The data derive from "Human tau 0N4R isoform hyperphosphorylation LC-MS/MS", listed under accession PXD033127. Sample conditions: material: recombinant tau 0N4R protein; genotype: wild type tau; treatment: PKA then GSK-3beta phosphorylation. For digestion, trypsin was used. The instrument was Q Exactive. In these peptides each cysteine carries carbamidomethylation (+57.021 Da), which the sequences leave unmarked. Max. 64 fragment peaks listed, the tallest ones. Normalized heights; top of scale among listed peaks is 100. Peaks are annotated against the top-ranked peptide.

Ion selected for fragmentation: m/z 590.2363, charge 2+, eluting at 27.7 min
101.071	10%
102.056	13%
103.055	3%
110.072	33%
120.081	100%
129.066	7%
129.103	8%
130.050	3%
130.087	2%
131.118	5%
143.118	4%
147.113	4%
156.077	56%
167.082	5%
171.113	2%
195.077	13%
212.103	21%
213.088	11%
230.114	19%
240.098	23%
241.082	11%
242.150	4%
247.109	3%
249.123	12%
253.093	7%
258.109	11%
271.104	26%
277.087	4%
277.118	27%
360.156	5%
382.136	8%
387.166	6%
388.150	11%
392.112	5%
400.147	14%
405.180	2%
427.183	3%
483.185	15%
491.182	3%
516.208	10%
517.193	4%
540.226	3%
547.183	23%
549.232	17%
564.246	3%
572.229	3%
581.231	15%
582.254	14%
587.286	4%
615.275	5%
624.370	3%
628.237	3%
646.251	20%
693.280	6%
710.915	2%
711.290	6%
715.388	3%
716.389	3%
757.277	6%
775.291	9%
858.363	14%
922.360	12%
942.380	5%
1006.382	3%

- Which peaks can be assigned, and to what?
  156.08 [y1], 271.10 [y2], 400.15 [y3], 547.18 [y4], 646.25 [y5], 775.29 [y6], 388.15 [y6++], 922.36 [y7], 258.11 [b2], 405.18 [b3], 253.09 [y2-H2O], 382.14 [y3-H2O], 483.19 [y4-CH4SO], 582.25 [y5-CH4SO], 628.24 [y5-H2O], 711.29 [y6-CH4SO], 757.28 [y6-H2O], 858.36 [y7-CH4SO], 240.10 [b2-H2O], 241.08 [b2-NH3], 387.17 [b3-H2O], 516.21 [b4-H2O], 517.19 [b4-NH3], 615.28 [b5-H2O], 1006.38 [b8-H2O], 101.07 [a1], 230.11 [a2], 581.23 [prec-H2O++], 247.11 [VM(+15.99) internal], 249.12 [EF-CO internal], 277.09 [M(+15.99)E internal], 277.12 [EF internal], 392.11 [M(+15.99)ED internal], 491.18 [VM(+15.99)ED internal], 102.06 [Imm-E], 110.07 [Imm-H], 120.08 [Imm-F]

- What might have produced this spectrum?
  QEFEVM(+15.99)EDH [0.99]

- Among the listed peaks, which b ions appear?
  b2 and b3.

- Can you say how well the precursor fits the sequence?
  m/z calculated: 590.2348. Resulting error: +2.6 ppm.